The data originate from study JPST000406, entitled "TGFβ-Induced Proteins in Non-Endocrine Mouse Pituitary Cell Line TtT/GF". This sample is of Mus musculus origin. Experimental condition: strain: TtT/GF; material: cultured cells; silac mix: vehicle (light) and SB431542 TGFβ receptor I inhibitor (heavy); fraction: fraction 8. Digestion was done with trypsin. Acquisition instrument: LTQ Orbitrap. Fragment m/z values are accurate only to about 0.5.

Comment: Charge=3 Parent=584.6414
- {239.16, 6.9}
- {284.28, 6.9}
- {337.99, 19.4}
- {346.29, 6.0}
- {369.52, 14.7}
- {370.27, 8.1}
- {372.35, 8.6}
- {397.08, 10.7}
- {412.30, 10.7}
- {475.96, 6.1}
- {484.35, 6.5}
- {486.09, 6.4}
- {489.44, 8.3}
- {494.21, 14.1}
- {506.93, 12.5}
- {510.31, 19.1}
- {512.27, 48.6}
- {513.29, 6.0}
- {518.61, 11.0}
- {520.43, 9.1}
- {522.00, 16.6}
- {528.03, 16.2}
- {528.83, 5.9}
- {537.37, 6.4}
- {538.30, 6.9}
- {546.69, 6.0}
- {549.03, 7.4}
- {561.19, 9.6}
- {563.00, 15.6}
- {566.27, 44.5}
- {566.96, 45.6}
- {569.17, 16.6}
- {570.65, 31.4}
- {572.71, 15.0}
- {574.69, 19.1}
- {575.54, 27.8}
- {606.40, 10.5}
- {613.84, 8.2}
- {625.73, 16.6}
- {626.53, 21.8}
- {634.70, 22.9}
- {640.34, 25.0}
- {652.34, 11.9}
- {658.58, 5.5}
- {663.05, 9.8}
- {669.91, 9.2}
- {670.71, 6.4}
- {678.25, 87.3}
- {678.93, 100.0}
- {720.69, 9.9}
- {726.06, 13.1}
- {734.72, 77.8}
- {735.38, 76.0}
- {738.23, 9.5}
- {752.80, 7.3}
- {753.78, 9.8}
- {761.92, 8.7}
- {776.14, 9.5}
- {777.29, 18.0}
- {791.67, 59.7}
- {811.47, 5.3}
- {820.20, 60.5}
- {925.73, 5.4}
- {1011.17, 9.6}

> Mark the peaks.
[(284.28, "b3"), (337.99, "y9+++"), (484.35, "b5"), (570.65, "y10++"), (634.70, "y11++"), (652.34, "b13-H2O++"), (678.25, "y12++"), (734.72, "y13++"), (738.23, "y6"), (791.67, "y14++"), (820.20, "y15++")]

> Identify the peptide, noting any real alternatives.
LGLLSQESADGYSHLR(+6) (0.99)